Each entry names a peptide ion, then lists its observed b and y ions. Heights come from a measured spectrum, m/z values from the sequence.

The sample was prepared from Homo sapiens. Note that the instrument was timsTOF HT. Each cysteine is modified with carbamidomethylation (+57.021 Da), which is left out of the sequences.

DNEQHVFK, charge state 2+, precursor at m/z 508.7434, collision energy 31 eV
230.077:179 (b2) / 294.181:770 (y2) / 359.120:262 (b3) /
393.250:573 (y3) / 487.178:187 (b4) / 530.309:896 (y4) /
624.237:956 (b5) / 658.367:835 (y5) / 723.306:594 (b6) /
787.410:999 (y6) / 870.374:108 (b7) / 901.453:102 (y7)

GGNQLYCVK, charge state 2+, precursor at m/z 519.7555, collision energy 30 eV
229.093:225 (b3) / 357.152:365 (b4) / 406.212:999 (y3) /
470.236:148 (b5) / 569.275:480 (y4) / 682.359:704 (y5) /
793.330:154 (b7) / 810.418:436 (y6)

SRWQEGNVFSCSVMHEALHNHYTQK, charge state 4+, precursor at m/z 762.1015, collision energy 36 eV
244.140:79 (b2) / 275.171:82 (y2) / 279.643:65 (b4^2) /
338.674:61 (y5^2) / 372.675:61 (b6^2) / 376.219:55 (y3) /
395.696:153 (y6^2) / 429.696:138 (b7^2) / 430.220:23 (b3) /
464.225:128 (y7^2) / 479.230:764 (b8^2) / 520.767:58 (y8^2) /
539.282:98 (y4) / 552.765:38 (b9^2) / 556.286:79 (y9^2) /
558.278:177 (b4) / 596.281:115 (b10^2) / 620.807:45 (y10^2) /
676.296:42 (b11^2) / 676.341:157 (y5) / 687.321:251 (b5) /
689.337:313 (y11^2) / 719.812:84 (b12^2) / 744.342:353 (b6) /
754.857:218 (y12^2) / 769.346:49 (b13^2) / 790.384:170 (y6) /
804.391:211 (y13^2) / 834.867:37 (b14^2) / 847.907:194 (y14^2) /
858.385:999 (b7) / 903.396:23 (b15^2) / 927.443:85 (y7) /
927.922:314 (y15^2) / 957.454:327 (b8) / 967.917:38 (b16^2) /
971.438:633 (y16^2) / 1003.436:63 (b17^2) / 1040.527:66 (y8) /
1044.973:492 (y17^2) / 1059.978:46 (b18^2) / 1094.507:37 (y18^2) /
1104.522:155 (b9) / 1111.564:40 (y9) / 1128.507:40 (b19^2) /
1151.528:40 (y19^2) / 1180.039:23 (y20^2) / 1185.529:27 (b20^2) /
1191.554:82 (b10) / 1240.607:43 (y10) / 1377.666:36 (y11) /
1508.706:48 (y12) / 1607.775:31 (y13) / 1668.726:25 (b14)

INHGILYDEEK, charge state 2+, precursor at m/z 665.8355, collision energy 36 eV
228.134:224 (b2) / 276.155:187 (y2) / 365.193:401 (b3) /
405.198:218 (y3) / 422.215:598 (b4) / 520.225:199 (y4) /
535.299:591 (b5) / 648.383:282 (b6) / 683.288:656 (y5) /
796.372:791 (y6) / 811.446:184 (b7) / 909.456:359 (y7) /
926.473:506 (b8) / 966.478:999 (y8) / 1055.516:242 (b9) /
1103.537:392 (y9) / 1184.558:184 (b10) / 1217.580:132 (y10)

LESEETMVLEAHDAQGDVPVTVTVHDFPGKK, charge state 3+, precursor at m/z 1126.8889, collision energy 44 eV
330.166:430 (b3) / 429.282:390 (y4) / 576.350:674 (y5) /
588.251:333 (b5) / 614.838:625 (y11^2) / 691.377:512 (y6) /
712.898:641 (y13^2) / 820.339:569 (b7) / 828.436:317 (y7) /
919.408:414 (b8) / 977.939:763 (b18^2) / 1005.518:447 (y19^2) /
1028.552:455 (y9) / 1074.048:325 (y20^2) / 1109.566:276 (y21^2) /
1126.523:544 (b21^2) / 1127.621:999 (y10) / 1161.534:211 (b10) /
1174.088:268 (y22^2) / 1345.684:276 (y25^2) / 1424.790:252 (y13) /
1568.766:268 (y29^2)

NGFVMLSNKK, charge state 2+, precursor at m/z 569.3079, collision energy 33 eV
275.208:156 (y2) / 319.140:415 (b3) / 389.251:229 (y3) /
418.208:199 (b4) / 476.283:337 (y4) / 589.367:380 (y5) /
720.407:999 (y6) / 749.365:229 (b7) / 819.476:277 (y7) /
966.544:182 (y8) / 1023.566:151 (y9)

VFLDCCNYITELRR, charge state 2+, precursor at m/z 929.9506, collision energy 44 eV
247.144:717 (b2) / 360.228:999 (b3) / 787.478:456 (y6) /
909.359:999 (b7) / 1185.507:369 (b9) / 1384.646:456 (y10)

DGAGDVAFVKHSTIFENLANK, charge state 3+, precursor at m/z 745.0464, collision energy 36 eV
261.156:214 (y2) / 332.193:250 (y3) / 416.141:232 (b5) /
515.210:165 (b6) / 549.272:232 (b11^2) / 559.320:187 (y5) /
586.247:281 (b7) / 592.788:410 (b12^2) / 688.362:277 (y6) /
701.378:299 (y12^2) / 733.315:232 (b8) / 773.388:428 (b15^2) /
824.446:241 (y14^2) / 832.384:227 (b9) / 835.431:134 (y7) /
859.965:513 (y15^2) / 909.499:999 (y16^2) / 948.515:290 (y8) /
960.479:277 (b10) / 967.013:277 (y17^2) / 995.523:361 (y18^2) /
1049.563:450 (y9) / 1059.553:219 (y20^2) / 1273.654:174 (y11)

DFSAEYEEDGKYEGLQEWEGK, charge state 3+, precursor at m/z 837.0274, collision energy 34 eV
388.682:539 (y6^2) / 445.224:852 (y7^2) / 519.256:696 (y4) /
550.214:490 (b5) / 713.278:656 (b6) / 769.860:999 (y13^2) /
776.357:764 (y6) / 834.381:696 (y14^2) / 842.320:588 (b7) /
898.902:891 (y15^2) / 1044.955:666 (y17^2) / 1123.990:764 (y19^2)

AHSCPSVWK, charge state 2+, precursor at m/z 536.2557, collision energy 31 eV
209.103:657 (b2) / 333.192:314 (y2) / 432.261:679 (y3) /
456.166:623 (b4) / 616.345:365 (y5) / 640.251:236 (b6) /
739.319:427 (b7) / 776.376:219 (y6) / 863.408:999 (y7)

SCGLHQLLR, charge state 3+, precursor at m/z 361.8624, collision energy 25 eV
288.203:719 (y2) / 333.706:978 (y5^2) / 401.287:849 (y3) /
418.759:677 (y7^2) / 498.774:999 (y8^2) / 529.346:913 (y4) /
666.405:580 (y5) / 683.293:988 (b6) / 779.489:913 (y6)

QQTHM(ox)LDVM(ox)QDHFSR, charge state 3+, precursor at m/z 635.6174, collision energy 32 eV
273.643:709 (y4^2) / 321.637:336 (b5^2) / 409.219:999 (y3) /
468.703:831 (y7^2) / 518.237:862 (y8^2) / 546.278:275 (y4) /
558.744:511 (b9^2) / 632.293:610 (y10^2) / 642.266:465 (b5) /
661.305:442 (y5) / 705.811:511 (y11^2) / 748.816:572 (b12^2) /
774.340:747 (y12^2) / 789.364:747 (y6) / 824.864:450 (y13^2) /
936.399:412 (y7) / 1035.468:320 (y8) / 1263.579:541 (y10)

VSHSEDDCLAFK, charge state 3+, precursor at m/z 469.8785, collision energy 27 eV
294.181:607 (y2) / 365.218:560 (y3) / 411.199:383 (b4) /
478.302:999 (y4) / 540.241:850 (b5) / 638.333:467 (y5) /
654.780:878 (y11^2) / 655.268:373 (b6) / 753.360:411 (y6) /
770.295:765 (b7) / 868.387:616 (y7) / 930.326:523 (b8) /
1084.462:364 (y9) / 1114.447:448 (b10)